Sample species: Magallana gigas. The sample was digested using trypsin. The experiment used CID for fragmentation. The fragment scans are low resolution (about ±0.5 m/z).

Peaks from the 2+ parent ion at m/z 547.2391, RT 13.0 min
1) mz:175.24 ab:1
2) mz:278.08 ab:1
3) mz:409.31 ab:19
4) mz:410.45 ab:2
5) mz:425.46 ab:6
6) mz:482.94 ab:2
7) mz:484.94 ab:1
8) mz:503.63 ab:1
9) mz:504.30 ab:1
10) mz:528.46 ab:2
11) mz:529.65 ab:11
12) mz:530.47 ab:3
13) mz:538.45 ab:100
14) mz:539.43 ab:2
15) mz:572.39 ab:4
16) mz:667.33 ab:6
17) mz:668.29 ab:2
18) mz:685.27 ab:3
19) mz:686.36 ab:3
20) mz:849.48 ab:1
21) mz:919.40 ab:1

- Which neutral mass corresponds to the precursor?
  It comes to 1092.464 Da, via (m/z − 1.00728) × 2.

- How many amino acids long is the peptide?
  Its length is 8 residues.

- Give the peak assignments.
  175.24 (y1), 409.31 (y3), 572.39 (y4), 849.48 (y6), 425.46 (y6++), 482.94 (y7++), 685.27 (b5), 919.40 (b7), 504.30 (b4-H2O), 667.33 (b5-H2O), 538.45 (prec-H2O++), 410.45 (y3 iso1)

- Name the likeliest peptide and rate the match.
  EDYNYPHR, probability 99%

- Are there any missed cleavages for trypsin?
  There are none.

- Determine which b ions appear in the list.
  b5 and b7.